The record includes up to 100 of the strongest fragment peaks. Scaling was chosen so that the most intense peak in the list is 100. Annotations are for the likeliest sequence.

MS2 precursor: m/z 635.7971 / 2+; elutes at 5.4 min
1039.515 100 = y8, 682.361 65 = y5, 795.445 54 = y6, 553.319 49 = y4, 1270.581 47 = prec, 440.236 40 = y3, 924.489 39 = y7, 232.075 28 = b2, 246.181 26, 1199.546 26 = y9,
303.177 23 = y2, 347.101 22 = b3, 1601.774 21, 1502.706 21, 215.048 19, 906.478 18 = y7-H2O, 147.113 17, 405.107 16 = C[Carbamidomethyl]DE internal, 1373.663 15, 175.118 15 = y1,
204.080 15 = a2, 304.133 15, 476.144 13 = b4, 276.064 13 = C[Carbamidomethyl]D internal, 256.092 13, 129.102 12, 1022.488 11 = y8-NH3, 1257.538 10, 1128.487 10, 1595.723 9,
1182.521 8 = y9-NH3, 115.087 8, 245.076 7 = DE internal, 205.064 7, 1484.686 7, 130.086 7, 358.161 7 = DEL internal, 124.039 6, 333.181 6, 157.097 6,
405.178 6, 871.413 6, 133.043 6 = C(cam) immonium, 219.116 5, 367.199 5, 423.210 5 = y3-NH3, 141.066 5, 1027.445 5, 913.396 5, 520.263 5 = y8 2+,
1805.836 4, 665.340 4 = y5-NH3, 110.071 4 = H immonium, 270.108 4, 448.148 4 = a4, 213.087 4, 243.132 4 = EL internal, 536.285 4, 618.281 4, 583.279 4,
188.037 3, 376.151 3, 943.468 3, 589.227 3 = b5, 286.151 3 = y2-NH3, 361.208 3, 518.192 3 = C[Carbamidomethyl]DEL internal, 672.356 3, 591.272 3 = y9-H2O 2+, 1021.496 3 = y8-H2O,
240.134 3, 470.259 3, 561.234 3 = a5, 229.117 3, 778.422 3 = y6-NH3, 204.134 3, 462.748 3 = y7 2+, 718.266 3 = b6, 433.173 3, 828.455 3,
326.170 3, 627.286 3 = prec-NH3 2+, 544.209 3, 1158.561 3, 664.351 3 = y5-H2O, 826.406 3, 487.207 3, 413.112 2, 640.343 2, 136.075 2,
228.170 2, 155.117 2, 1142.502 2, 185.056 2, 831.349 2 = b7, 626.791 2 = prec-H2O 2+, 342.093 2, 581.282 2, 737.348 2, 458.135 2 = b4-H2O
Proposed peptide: AC[Carbamidomethyl]DELELHQR (prob. 99%)
Modifications: carbamidomethylation on C2 | Precursor error: +1.9 ppm | Share of listed intensity explained: 65% | Bonds covered: 9 of 9 | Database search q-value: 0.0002 | Precursor neutral mass: 1269.580 Da | Residues whose order the peaks leave open: none

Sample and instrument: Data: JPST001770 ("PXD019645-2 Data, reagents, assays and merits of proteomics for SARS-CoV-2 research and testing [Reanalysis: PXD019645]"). The protease here was trypsin. Spectrometer: Orbitrap Fusion Lumos.